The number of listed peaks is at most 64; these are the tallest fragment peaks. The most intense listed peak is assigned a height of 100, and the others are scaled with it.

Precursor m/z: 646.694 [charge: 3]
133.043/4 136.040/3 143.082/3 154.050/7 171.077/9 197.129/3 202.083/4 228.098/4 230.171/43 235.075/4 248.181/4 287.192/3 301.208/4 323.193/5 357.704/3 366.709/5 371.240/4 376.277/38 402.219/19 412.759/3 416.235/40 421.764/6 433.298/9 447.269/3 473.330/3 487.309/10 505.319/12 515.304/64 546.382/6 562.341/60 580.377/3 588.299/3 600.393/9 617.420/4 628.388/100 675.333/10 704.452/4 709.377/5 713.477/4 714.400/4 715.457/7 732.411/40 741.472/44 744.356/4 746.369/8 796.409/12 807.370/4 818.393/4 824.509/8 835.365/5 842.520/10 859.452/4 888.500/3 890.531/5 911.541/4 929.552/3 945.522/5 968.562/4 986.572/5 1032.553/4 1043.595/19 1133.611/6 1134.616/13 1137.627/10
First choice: (+229.16)-ADVIITSGGVSM(+15.99)GEK(+229.16)
Posterior probability: 0.99
Modified residues: a TMT 6/10/11-plex tag on the N-terminus, oxidation on M12 and a TMT 6/10/11-plex tag on K15
Molecular formula: C77[13C]8H146N18[15N]2O28S
Monoisotopic mass: 1937.0545 Da
Matched intensity: 73%
Bond coverage: 14 of 14
From protein: Gephyrin (Gphn, Q8BUV3)
Organism: Mus musculus
Observed mass: 1937.060 Da
Stretches of unproven order: none
Matched peaks: y(1) at 376.277, y(2) at 505.319, y(3) at 562.341, y(4) at 709.377, y(5) at 796.409, b(1) at 301.208, b(2) at 416.235, b(3) at 515.304, b(4) at 628.388, b(5) at 741.472, b(6) at 842.520, b(7) at 929.552, b(8) at 986.572, b(9) at 1043.595, y(5)-CH4SO at 732.411, y(7)-CH4SO at 888.500, y(8)-CH4SO at 945.522, y(9)-CH4SO at 1032.553, b(6)-H2O at 824.509, b(7)-H2O at 911.541, b(8)-H2O at 968.562, a(3) at 487.309, a(4) at 600.393, a(5) at 713.477, int. SGG at 202.083, int. SM(+15.99) at 235.075, cleaved tag at 230.171
Probably co-isolated: (+229.16)-GDWSALGK(+229.16) (2+, m/z 646.38): b(2) at 402.219, y(2) at 433.298, y(3) at 546.382, b(3) at 588.299, y(4) at 617.420, b(4) at 675.333, y(5) at 704.452, b(5) at 746.369, b(6) at 859.452, y(6) at 890.531

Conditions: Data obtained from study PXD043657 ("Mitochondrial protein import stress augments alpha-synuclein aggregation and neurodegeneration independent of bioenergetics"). Species sampled: Mus musculus. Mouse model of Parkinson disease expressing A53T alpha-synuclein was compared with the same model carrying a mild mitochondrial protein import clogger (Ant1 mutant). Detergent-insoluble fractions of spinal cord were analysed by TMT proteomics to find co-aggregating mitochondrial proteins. Peptides were generated by digestion with trypsin. For these measurements the instrument was Orbitrap Fusion Lumos.